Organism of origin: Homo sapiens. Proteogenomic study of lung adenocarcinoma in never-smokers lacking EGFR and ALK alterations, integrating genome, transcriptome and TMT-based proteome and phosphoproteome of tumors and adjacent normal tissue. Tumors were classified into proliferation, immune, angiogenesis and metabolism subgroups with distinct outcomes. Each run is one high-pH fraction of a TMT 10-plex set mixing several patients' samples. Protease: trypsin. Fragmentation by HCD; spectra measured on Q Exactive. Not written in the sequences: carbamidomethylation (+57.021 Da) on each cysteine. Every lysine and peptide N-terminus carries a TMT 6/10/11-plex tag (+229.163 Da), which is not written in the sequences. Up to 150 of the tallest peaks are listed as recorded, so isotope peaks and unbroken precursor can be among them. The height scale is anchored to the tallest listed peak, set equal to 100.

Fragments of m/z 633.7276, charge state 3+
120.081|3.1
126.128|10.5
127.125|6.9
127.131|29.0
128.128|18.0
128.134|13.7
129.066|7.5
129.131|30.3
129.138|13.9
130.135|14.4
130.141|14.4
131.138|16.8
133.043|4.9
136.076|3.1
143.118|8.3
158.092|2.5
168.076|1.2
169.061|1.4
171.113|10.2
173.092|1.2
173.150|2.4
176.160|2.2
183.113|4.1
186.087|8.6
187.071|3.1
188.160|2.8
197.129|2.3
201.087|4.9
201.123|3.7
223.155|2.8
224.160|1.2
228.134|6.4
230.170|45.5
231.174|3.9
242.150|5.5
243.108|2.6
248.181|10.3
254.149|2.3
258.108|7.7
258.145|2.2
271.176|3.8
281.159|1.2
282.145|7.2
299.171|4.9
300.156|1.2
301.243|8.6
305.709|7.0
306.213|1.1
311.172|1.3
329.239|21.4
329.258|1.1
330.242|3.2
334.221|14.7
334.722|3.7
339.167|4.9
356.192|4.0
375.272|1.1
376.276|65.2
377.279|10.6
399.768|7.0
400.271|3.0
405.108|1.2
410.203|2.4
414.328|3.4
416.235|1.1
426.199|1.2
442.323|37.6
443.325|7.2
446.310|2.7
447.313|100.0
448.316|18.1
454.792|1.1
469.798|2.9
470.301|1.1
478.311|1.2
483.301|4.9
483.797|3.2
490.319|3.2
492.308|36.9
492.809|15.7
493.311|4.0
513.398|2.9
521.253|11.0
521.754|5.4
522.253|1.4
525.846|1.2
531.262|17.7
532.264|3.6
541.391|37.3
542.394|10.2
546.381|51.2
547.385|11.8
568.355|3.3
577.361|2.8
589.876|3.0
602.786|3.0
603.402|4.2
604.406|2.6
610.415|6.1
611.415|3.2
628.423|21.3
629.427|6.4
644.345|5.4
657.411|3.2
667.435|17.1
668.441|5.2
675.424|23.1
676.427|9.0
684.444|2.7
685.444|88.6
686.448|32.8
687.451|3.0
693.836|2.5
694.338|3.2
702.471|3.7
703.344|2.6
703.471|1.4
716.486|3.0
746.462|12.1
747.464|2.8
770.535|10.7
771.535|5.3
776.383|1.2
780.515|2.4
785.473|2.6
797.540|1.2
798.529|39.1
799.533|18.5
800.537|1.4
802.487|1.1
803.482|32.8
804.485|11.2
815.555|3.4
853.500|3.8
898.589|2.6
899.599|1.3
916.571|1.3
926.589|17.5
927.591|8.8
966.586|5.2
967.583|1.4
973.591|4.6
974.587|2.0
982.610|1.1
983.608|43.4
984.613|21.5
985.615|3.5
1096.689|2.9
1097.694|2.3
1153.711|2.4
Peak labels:
  376.276 y1 +K
  447.313 y2 +A
  546.381 y3 +V
  675.424 y4 +E
  746.462 y5 +A
  803.482 y6 +G
  916.571 y7 +L
  973.591 y8 +G
  329.239 b1 +V
  442.323 b2 +L
  541.391 b3 +V
  628.423 b4 +S
  685.444 b5 +G
  798.529 b6 +L
  926.589 b7 +Q
  983.608 b8 +G
  1096.689 b9 +L
  1153.711 b10 +G
  657.411 y4-H2O
  785.473 y6-H2O
  610.415 b4-H2O
  667.435 b5-H2O
  780.515 b6-H2O
  966.586 b8-NH3
  301.243 a1
  414.328 a2
  513.398 a3
  770.535 a6
  898.589 a7
  129.066 internal-GA
  143.118 internal-GL-CO
  158.092 internal-QG-CO
  171.113 internal-GL
  173.092 internal-AE-CO
  186.087 internal-QG
  201.087 internal-AE
  228.134 internal-GLG
  242.150 internal-LQ
  258.108 internal-GAE
  258.145 internal-SGL
  282.145 internal-AEV-H2O
  299.171 internal-GLQ
  300.156 internal-AEV
  356.192 internal-GLQG
  230.170 cleaved tag
  126.128 reporter
  127.125 reporter
  127.131 reporter
  128.128 reporter
  128.134 reporter
  129.131 reporter
  129.138 reporter
  130.135 reporter
  130.141 reporter
  131.138 reporter
  231.174 cleaved tag isotope
  330.242 b1 isotope
  377.279 y1 isotope
  443.325 b2 isotope
  448.316 y2 isotope
  542.394 b3 isotope
  547.385 y3 isotope
  611.415 b4-H2O isotope
  629.427 b4 isotope
  668.441 b5-H2O isotope
  676.427 y4 isotope
  686.448 b5 isotope
  687.451 b5 2nd isotope
  747.464 y5 isotope
  771.535 a6 isotope
  799.533 b6 isotope
  800.537 b6 2nd isotope
  804.485 y6 isotope
  899.599 a7 isotope
  927.591 b7 isotope
  967.583 b8-NH3 isotope
  974.587 y8 isotope
  984.613 b8 isotope
  985.615 b8 2nd isotope
  1097.694 b9 isotope
Candidate peptides:
* VLVSGLQGLGAEVAK 99%
Formula: C80[13C]8H153N19[15N]2O24
Calculated monoisotopic mass: 1898.1606 Da
Mass error: +0.2 ppm
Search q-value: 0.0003
Organism: Homo sapiens
Neutral mass: 1898.161 Da